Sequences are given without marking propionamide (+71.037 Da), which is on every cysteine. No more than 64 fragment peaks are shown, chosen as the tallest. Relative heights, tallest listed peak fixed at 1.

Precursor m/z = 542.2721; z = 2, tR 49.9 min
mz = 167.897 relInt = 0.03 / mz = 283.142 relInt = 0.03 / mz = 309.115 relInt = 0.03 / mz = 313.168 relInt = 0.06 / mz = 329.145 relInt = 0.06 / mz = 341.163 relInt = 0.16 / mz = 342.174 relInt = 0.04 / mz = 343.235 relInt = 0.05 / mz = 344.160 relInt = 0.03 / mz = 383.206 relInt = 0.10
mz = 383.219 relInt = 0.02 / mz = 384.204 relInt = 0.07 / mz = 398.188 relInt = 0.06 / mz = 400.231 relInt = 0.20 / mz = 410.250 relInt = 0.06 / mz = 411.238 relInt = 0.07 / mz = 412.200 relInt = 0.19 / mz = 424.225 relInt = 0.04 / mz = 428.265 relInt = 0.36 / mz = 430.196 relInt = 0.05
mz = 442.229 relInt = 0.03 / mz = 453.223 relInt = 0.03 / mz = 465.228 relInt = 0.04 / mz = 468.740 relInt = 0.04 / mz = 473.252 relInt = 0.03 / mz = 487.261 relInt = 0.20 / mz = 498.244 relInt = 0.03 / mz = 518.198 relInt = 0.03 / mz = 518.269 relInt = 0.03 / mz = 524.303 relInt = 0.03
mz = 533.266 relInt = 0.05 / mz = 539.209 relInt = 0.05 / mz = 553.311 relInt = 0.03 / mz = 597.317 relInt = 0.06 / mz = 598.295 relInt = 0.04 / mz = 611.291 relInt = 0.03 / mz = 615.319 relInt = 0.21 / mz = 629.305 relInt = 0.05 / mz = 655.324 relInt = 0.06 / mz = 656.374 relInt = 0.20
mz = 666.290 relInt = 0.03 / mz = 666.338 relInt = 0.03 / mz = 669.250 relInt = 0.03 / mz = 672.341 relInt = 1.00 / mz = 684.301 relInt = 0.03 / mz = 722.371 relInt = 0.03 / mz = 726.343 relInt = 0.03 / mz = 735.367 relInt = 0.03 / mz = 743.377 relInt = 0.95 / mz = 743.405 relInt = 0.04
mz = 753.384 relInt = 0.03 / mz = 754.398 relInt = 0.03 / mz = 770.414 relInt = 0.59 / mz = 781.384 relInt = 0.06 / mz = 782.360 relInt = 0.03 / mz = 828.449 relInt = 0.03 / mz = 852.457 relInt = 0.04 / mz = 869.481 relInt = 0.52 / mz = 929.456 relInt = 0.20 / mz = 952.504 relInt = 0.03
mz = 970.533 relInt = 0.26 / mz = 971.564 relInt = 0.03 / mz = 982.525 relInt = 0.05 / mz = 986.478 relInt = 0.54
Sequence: PGWAGQSPGAR [confident]
Modified residues: none | Error: +3.6 ppm | Share of listed intensity explained: 53% | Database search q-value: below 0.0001 | Measured neutral mass: 1082.530 Da | Cleavage: one end was not made by the enzyme | Stretches of unproven order: P8-R11
Fragment matches: a3 (313.168); b3 (341.163); y4-NH3 (383.206); a4 (384.204); y4 (400.231); b4 (412.200); y9++ (465.228); y5 (487.261); precursor-H2O++ (533.266); y6-NH3 (598.295); y6 (615.319); y7 (672.341); y8 (743.377); y9 (929.456); y10 (986.478)

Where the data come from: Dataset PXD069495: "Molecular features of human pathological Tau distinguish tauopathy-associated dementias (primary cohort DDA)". The specimen is from Homo sapiens. The sample: material: cerebral cortex; clinical group: Alzheimer disease; extract: sarkosyl-insoluble fraction. Digested with trypsin. Spectrometer: timsTOF Pro.